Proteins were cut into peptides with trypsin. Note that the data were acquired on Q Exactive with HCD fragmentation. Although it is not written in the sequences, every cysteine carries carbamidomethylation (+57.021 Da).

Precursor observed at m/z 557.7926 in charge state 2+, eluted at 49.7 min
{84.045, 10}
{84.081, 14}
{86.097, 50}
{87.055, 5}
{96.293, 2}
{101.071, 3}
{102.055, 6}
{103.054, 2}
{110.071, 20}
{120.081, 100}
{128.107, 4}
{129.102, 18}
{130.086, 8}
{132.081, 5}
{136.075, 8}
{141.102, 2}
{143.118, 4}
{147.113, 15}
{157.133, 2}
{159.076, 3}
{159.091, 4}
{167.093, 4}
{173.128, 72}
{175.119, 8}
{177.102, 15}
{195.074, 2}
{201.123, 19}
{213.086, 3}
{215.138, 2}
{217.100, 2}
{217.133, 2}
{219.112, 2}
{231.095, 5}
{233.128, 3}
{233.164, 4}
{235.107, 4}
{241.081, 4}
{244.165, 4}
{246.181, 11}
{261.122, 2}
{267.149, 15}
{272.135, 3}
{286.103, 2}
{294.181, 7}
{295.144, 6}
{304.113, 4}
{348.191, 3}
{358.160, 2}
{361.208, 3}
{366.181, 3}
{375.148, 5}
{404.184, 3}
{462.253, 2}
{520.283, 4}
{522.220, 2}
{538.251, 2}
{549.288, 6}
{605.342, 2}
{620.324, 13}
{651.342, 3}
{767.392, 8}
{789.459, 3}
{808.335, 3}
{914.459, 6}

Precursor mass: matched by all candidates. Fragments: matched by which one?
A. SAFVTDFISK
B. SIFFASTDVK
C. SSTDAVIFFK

B, which is SIFFASTDVK.

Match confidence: firm, 99%
Assigned peaks:
- F immonium, 120.081
- a2, 173.128
- L/I immonium, 86.097
- b2, 201.123
- y1-18, 129.102
- y1, 147.113
- internal FF-28, 267.149
- K-17 immonium, 84.081
- y6, 620.324
- y2, 246.181
- y1-17, 130.086
- y7, 767.392
- y5, 549.288
- internal FF, 295.144
- y8, 914.459
- internal ASTD, 375.148
- internal STD, 304.113
- y3, 361.208
- internal FFA, 366.181
- b3, 348.191
- internal AS, 159.076
- y4, 462.253
- internal STD-18, 286.103
- internal FA, 219.112